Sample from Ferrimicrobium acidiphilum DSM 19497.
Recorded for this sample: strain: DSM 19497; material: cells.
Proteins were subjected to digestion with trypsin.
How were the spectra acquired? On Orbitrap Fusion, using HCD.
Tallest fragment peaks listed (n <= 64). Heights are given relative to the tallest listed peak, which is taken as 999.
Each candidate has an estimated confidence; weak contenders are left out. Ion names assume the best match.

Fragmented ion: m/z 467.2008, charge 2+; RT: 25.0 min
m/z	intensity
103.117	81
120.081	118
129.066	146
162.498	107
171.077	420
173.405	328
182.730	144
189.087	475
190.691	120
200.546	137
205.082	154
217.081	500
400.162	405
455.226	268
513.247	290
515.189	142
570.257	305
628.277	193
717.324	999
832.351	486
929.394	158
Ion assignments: y2 (205.082), y4 (455.226), y5 (570.257), y6 (717.324), y7 (832.351), b2 (217.081), a2 (189.087), int. FDH (400.162), int. FDHI (513.247), int. DFDH (515.189), immonium F (120.081)
Plausible peptides: {"TDFDHIGE": "99%"}
Modifications: none | Calculated mass: 932.3876 Da | Error: -0.6 ppm | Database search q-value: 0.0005 | Protein's organism: Ferrimicrobium acidiphilum